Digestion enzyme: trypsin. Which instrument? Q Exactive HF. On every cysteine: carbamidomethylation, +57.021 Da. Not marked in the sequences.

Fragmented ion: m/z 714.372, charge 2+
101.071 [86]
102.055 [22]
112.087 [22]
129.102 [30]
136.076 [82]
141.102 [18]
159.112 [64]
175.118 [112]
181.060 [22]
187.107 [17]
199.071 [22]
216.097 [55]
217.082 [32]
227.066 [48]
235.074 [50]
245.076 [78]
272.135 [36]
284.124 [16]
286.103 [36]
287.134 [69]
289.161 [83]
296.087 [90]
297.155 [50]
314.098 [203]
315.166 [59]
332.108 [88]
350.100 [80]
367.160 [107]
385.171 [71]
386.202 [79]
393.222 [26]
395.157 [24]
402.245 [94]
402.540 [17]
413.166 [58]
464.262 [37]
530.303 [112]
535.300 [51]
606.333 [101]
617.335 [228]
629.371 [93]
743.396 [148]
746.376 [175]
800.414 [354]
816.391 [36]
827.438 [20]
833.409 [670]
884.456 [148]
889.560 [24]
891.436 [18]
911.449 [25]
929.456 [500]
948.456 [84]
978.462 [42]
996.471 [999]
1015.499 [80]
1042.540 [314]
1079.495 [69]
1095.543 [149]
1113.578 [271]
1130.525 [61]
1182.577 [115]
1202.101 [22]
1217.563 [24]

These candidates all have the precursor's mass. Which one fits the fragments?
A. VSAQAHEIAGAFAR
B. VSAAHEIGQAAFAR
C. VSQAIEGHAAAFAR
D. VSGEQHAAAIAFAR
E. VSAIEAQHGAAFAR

It's C: VSQAIEGHAAAFAR.

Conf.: firm
Explained peaks: 101.071 imm Q; 102.055 imm E; 112.087 imm R-NH3; 159.112 a2; 175.118 y1; 187.107 b2; 287.134 int(SQA); 297.155 b3-H2O; 315.166 b3; 386.202 b4; 393.222 y3; 464.262 y4; 535.300 y5; 606.333 y6; 743.396 y7; 800.414 y8; 911.449 y9-H2O; 929.456 y9; 1042.540 y10; 1113.578 y11; 1182.577 b12
Probable second peptide in the scan: EDSVYSESQINR, 2+, precursor 713.82. Ions: 245.076 b2; 289.161 y2; 332.108 b3; 402.245 y3; 530.303 y4; 617.335 y5; 746.376 y6; 833.409 y7; 996.471 y8; 1095.543 y9